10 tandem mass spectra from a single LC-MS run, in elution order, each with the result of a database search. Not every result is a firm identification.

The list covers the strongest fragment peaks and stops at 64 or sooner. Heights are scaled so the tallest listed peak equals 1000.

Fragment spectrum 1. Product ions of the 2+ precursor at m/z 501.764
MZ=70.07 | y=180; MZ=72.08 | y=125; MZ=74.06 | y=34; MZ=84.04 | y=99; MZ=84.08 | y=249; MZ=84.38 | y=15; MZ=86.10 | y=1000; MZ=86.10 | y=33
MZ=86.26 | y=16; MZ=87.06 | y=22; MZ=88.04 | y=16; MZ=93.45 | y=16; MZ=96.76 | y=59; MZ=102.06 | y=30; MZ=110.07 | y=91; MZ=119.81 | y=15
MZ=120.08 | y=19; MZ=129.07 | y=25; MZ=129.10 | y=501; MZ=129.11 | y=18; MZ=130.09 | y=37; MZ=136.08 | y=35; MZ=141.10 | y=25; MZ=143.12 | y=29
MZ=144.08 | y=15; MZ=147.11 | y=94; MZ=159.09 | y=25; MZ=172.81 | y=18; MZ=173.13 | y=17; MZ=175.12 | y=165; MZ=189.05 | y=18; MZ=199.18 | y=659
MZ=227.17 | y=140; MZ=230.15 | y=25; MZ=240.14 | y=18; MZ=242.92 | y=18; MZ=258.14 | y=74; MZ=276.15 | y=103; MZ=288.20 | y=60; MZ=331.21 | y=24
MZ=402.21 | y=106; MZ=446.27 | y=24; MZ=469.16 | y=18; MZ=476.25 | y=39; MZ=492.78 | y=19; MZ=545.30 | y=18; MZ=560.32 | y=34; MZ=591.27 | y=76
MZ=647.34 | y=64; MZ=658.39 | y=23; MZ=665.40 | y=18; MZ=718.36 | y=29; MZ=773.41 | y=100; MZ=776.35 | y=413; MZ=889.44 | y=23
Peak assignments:
- 74.06: imm(T)
- 84.04: imm(E-H2O)
- 86.10: imm(L/I)
- 88.04: imm(D)
- 102.06: imm(E)
- 175.12: y1
- 199.18: a2
- 227.17: b2
- 476.25: y4
- 591.27: y5
- 776.35: y7
- 889.44: y8
First choice: IIGQDETAR
Match probability: 70%
Other candidates: something unlisted [30%]

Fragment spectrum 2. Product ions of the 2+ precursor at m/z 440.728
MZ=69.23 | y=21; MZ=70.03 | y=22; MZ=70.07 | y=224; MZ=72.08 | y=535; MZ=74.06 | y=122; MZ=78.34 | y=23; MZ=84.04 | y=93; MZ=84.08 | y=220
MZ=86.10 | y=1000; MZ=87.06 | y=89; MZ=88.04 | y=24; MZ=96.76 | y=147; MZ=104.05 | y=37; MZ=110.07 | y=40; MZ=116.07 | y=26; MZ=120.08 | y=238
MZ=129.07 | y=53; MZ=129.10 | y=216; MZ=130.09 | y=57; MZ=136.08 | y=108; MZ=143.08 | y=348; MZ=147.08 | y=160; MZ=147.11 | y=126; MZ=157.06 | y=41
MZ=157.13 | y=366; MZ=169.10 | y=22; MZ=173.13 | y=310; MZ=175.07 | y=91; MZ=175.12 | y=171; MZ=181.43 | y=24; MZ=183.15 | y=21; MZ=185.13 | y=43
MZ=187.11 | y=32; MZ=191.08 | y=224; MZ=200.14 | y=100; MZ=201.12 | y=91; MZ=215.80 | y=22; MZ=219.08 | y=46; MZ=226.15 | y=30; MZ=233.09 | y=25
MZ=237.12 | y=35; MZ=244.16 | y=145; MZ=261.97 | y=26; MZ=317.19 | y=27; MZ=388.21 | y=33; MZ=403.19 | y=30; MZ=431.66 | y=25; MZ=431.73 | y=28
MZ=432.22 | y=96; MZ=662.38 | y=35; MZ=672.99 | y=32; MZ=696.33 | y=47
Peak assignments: -
First choice: unidentified

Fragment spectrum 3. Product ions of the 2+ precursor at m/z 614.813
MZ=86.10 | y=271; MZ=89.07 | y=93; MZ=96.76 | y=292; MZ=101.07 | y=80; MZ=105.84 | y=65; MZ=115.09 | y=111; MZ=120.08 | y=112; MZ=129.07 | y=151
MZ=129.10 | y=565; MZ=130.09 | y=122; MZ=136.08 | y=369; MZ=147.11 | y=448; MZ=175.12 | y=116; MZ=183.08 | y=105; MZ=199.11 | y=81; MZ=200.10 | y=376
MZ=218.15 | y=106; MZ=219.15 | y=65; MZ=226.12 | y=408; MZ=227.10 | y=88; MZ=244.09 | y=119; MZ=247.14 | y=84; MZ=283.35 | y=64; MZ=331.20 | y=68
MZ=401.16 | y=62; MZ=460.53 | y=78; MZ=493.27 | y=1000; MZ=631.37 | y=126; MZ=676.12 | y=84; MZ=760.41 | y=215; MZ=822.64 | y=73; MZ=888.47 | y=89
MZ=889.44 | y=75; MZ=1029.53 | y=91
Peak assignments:
- 86.10: imm(L/I)
- 101.07: a2
- 129.07: b2
- 129.10: y1-H2O
- 130.09: y1-NH3
- 147.11: y1
- 218.15: y2
- 226.12: internal PQ
- 244.09: b3
- 493.27: y9^2+
- 631.37: y6
- 760.41: y7
- 888.47: y8
First choice: AGDPQEVNSIAK
Match probability: 98%
Other candidates: none close

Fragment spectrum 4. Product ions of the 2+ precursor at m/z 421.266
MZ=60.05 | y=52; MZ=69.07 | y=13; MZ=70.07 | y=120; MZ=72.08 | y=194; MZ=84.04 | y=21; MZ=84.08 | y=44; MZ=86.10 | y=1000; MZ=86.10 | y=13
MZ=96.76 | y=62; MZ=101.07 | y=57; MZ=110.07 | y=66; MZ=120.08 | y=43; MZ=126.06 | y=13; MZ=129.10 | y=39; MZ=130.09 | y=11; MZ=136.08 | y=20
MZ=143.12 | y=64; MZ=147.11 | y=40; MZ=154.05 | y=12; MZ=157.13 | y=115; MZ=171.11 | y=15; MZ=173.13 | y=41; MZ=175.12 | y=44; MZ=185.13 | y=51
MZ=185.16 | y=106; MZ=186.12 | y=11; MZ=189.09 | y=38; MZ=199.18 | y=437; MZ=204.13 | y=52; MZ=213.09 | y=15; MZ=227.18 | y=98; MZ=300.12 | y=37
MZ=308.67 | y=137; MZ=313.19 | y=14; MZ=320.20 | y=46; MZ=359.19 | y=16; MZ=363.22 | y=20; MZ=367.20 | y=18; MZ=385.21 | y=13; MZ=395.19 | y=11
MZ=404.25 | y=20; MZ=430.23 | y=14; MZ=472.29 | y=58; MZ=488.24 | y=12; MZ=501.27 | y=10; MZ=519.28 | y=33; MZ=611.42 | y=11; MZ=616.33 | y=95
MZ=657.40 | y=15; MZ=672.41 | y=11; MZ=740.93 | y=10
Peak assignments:
- 70.07: imm(P)
- 84.08: imm(K-NH3)
- 86.10: imm(L/I)
- 129.10: y1-H2O
- 130.09: y1-NH3
- 147.11: y1
- 157.13: internal LA-CO
- 185.13: internal LA
- 199.18: a2
- 213.09: internal PD
- 227.18: b2
- 359.19: y3
- 430.23: y4
- 501.27: y5
First choice: IILAAPDK picked at isotope +1
Match probability: 30%
Other candidates: something unlisted [70%]

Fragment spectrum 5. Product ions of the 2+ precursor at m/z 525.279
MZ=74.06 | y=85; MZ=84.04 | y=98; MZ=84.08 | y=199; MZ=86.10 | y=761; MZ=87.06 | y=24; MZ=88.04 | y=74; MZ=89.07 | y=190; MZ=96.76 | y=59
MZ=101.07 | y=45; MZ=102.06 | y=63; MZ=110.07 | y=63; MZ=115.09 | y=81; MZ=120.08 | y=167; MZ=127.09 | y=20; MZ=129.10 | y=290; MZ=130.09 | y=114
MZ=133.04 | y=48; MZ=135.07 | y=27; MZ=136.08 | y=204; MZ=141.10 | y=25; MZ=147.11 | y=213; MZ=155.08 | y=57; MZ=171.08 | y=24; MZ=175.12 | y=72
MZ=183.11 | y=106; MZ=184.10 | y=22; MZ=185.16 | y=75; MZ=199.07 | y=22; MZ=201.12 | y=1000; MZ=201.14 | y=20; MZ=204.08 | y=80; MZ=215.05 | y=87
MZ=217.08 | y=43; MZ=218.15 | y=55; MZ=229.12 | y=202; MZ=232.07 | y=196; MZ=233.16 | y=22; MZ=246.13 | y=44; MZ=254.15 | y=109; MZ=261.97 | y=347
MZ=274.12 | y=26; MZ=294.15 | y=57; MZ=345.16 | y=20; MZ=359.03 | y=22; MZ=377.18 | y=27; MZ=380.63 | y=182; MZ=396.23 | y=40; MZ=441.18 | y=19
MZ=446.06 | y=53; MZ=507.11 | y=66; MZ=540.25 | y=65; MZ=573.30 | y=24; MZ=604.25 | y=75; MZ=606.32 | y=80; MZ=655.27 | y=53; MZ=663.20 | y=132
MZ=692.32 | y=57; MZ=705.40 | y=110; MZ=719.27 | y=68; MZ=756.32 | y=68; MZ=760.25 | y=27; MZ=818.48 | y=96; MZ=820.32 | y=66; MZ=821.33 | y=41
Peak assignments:
- 84.08: imm(K-NH3)
- 86.10: imm(L/I)
- 129.10: y1-H2O
- 130.09: y1-NH3
- 133.04: imm(C(cam))
- 147.11: y1
- 204.08: a2
- 232.07: b2
- 345.16: b3
- 606.32: y5
- 705.40: y6
- 818.48: y7
First choice: AC(+57.02)LVC(+57.02)SLVK
Match probability: 70%
Other candidates: something unlisted [30%]
Probable co-eluting peptide: DLTDYM(+15.99)M(+15.99)K, 2+, precursor 524.72. Ions: b2 229.12, y2 294.15, y3 441.18, y4 604.25, y5 719.27, y6 820.32

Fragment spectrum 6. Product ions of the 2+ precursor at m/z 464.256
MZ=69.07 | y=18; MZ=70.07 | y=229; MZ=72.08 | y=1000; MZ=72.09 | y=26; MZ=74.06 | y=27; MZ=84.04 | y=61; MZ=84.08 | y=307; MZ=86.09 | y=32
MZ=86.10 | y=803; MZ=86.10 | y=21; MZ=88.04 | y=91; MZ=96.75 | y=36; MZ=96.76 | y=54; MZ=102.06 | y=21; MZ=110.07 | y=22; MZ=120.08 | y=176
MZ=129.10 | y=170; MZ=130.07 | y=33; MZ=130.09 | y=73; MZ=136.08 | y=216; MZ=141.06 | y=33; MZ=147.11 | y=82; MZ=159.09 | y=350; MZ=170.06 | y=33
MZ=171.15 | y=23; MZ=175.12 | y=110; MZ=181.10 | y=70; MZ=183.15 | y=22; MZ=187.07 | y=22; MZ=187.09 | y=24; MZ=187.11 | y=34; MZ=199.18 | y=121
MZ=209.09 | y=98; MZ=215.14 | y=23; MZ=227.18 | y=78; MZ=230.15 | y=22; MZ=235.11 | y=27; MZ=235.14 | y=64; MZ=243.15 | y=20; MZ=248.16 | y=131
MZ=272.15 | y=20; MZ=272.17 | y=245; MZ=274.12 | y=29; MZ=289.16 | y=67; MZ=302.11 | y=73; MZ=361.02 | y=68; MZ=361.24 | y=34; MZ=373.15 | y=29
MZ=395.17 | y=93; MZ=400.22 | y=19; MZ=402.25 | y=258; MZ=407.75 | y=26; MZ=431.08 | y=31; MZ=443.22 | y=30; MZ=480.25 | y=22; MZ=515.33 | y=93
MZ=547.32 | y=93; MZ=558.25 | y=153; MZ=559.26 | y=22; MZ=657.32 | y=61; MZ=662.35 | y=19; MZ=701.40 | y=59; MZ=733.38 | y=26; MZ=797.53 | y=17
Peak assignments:
- 70.07: imm(P)
- 84.04: imm(E-H2O)
- 86.10: imm(L/I)
- 102.06: a1
- 159.09: imm(W)
- 175.12: y1
- 209.09: b2-H2O
- 289.16: y2
- 395.17: b3-H2O
- 402.25: y3
- 515.33: y4
- 701.40: y5
First choice: EPWILNR
Match probability: 90%
Other candidates: none close

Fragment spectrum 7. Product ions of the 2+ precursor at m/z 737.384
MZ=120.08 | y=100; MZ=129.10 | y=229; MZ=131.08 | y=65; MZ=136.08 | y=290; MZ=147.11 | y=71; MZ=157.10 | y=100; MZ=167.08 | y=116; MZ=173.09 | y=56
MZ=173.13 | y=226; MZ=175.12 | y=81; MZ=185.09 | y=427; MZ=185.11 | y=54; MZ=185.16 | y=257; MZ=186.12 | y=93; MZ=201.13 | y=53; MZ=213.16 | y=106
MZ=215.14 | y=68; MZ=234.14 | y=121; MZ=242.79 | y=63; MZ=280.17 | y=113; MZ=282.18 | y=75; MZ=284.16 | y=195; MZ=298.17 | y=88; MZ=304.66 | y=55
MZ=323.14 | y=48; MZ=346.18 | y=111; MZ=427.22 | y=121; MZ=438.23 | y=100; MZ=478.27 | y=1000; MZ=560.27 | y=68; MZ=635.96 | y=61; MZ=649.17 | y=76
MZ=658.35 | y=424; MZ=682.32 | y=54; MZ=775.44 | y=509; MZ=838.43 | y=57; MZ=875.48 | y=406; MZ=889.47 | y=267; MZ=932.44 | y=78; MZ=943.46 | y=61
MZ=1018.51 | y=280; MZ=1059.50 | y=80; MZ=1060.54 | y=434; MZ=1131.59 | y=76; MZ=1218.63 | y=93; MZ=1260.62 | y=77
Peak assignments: -
First choice: no reliable match

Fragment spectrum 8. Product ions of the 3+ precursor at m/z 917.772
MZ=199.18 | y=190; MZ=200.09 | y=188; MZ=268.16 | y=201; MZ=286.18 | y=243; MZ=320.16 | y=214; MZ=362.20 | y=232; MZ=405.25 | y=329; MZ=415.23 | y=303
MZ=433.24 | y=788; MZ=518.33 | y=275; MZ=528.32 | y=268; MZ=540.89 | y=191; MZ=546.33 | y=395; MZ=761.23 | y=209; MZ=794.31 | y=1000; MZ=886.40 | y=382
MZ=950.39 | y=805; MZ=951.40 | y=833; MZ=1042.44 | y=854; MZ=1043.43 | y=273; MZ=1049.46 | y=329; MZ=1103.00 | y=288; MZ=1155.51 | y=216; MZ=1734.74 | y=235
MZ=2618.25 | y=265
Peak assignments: -
First choice: unidentified

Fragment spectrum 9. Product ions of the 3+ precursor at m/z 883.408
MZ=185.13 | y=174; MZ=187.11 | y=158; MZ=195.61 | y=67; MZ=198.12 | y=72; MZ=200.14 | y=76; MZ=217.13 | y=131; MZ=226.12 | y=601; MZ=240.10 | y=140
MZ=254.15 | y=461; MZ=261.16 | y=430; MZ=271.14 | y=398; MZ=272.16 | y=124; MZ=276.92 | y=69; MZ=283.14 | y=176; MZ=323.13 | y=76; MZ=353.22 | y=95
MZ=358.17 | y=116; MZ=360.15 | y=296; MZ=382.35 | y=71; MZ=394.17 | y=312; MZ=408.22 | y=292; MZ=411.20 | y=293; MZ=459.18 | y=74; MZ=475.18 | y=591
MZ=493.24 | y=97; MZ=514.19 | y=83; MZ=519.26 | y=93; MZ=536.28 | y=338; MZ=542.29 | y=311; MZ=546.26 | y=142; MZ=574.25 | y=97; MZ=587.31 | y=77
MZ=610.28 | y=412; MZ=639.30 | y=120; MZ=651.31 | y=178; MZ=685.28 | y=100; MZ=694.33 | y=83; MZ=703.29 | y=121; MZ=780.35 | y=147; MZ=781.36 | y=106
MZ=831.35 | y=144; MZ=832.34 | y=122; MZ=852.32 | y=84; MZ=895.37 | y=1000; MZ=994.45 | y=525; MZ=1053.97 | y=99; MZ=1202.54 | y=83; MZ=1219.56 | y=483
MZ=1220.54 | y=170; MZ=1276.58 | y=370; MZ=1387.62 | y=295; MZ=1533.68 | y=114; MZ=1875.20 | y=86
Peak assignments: -
First choice: not identified

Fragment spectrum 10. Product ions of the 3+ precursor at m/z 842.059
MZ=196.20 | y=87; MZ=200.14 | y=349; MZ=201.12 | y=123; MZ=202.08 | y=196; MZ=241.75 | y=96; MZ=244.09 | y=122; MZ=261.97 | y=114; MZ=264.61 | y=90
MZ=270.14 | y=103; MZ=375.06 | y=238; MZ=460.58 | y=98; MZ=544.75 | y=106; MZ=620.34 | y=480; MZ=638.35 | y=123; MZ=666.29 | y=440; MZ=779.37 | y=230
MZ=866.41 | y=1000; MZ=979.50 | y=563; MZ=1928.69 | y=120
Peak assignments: -
First choice: none found

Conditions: Source organism: Trichoplax sp. H2. Experimental condition: material: whole animals. Proteins were digested with trypsin. Mass spectrometer: Q Exactive. Fragmentation method: HCD.